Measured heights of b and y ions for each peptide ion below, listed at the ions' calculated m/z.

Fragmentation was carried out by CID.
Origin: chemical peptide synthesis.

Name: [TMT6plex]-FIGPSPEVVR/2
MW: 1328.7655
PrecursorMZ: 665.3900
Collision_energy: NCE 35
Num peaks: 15
274.19 2 y2
373.26 24 y3
377.24 72 b1
490.32 53 b2
547.34 34 b3
599.35 10 y5
644.40 5 b4
686.38 3 y6
731.43 33 b5
783.44 38 y7
840.46 100 y8
953.54 71 y9
957.52 44 b7
1056.59 21 b8
1155.66 21 b9

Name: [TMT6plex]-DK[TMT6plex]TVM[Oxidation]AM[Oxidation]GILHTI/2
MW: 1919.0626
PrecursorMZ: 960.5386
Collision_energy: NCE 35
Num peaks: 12
345.20 12 b1
370.21 12 y3
719.40 38 b9++
775.94 38 b10++
788.44 25 y12++
803.50 12 b3
844.47 100 b11++
871.47 25 y8
894.99 88 b12++
902.57 25 b4
1437.78 25 b9
1550.87 38 b10

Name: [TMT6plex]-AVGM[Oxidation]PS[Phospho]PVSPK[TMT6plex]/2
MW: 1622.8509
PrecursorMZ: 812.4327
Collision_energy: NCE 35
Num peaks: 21
301.21 5 b1
376.28 15 y1
400.28 7 b2
457.30 8 b3
462.24 3 y6++
473.33 57 y2
560.36 17 y3
604.33 44 b4
612.80 2 y9++
659.43 3 y4
662.33 3 y10++
756.48 100 y5
868.38 20 b6
923.48 10 y6
965.44 2 b7
1020.53 25 y7
1064.50 12 b8
1151.54 8 b9
1224.59 3 y9
1248.59 4 b10
1323.66 1 y10

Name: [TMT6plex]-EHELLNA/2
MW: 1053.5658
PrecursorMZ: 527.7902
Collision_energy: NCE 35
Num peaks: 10
204.10 6 y2
317.18 3 y3
369.70 33 b4++
426.24 28 b5++
430.27 1 y4
483.27 100 b6++
496.27 4 b2
625.31 8 b3
738.40 16 b4
851.48 22 b5